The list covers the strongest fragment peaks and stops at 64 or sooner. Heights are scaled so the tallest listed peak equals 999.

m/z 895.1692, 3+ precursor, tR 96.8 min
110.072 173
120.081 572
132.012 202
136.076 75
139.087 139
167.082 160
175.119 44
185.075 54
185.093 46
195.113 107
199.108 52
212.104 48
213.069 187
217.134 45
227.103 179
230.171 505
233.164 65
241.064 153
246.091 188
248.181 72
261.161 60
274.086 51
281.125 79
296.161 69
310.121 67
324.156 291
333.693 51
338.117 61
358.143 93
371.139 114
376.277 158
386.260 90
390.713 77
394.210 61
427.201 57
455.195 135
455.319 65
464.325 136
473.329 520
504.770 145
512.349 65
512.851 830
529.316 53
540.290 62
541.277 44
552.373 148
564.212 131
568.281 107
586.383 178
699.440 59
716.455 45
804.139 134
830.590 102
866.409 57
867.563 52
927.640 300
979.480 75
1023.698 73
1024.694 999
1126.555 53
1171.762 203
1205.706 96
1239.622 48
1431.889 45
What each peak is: y1 +K[+229.1629] = 376.277 | y2 +P = 473.329 | y3 +K[+229.1629] = 830.590 | y4 +P = 927.640 | y4^2 = 464.325 | y5 +P = 1024.694 | y5^2 = 512.851 | y6 +F = 1171.762 | y6^2 = 586.383 | y8^2 +FI = 716.455 | y18^2 = 1205.706 | y18^3 = 804.139 | b2 +C[+57.0215]P[+15.9949] = 274.086 | b3 +P = 371.139 | y2-H2O = 455.319 | a2 = 246.091 | int. PS-H2O = 167.082 | int. PS = 185.093 | int. PP = 195.113 | int. PE-CO = 199.108 | int. GGP = 212.104 | int. PE = 227.103 | int. IF-CO = 233.164 | int. IF = 261.161 | int. PPE = 324.156 | int. PEM = 358.143 | int. PPEM = 455.195 | int. PPK[+229.1629] = 552.373 | int. PPEML = 568.281 | int. FPPK[+229.1629] = 699.440 | Imm-F = 120.081 | tag ion = 230.171
Possible sequences: {"C[+57.0215]P[+15.9949]PPEMLGGPSIFIFPPK[+229.1629]PK[+229.1629]": "45%", "C[+57.0215]PPPEM[+15.9949]LGGPSIFIFPPK[+229.1629]PK[+229.1629]": "40%"}
Too few site-determining ions to place the modification firmly.

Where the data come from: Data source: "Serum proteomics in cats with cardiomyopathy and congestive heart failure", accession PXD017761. Organism of origin: Felis catus. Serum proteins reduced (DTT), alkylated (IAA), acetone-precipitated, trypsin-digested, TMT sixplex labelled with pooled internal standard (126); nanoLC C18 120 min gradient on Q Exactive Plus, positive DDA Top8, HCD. Experimental condition: material: serum. For digestion, trypsin was used.